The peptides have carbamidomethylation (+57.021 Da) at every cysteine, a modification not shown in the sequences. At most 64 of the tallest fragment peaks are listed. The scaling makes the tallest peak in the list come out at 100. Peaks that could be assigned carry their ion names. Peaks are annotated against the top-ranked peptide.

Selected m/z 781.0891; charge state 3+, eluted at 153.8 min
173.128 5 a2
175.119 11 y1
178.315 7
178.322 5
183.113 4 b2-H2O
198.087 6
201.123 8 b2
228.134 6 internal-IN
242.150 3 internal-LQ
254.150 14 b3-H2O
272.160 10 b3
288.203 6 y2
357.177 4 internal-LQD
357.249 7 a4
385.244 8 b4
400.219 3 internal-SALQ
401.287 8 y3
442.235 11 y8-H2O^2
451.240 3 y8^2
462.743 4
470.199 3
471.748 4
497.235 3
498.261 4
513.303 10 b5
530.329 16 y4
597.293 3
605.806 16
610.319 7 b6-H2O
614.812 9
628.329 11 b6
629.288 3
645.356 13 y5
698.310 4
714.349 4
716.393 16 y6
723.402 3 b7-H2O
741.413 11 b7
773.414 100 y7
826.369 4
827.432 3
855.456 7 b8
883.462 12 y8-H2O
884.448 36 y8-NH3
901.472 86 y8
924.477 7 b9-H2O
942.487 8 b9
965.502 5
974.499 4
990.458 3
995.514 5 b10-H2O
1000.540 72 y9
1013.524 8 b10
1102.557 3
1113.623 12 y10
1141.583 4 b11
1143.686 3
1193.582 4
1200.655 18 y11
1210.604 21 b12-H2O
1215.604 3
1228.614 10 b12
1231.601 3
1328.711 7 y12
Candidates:
1. LSALQDINSAQSLVQGADEILR [strong]
Formula: C99H169N29O36; Bonds covered: 20 of 21; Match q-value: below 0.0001; Precursor neutral mass: 2340.245 Da

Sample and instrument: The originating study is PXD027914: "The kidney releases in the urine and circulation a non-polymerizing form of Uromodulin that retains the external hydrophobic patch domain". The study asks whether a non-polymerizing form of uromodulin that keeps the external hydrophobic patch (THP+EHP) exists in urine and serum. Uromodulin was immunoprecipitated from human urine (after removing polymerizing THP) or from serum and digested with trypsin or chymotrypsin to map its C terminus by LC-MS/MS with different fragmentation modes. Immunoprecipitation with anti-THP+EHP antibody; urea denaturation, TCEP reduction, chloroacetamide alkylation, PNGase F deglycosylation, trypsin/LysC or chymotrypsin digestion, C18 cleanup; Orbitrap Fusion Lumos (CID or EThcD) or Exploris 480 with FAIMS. Sample details: organism: Homo sapiens; method: Orbitrap Fusion Lumos, trypsin digest, EThcD. The enzyme used for digestion was trypsin. Dissociation method: HCD.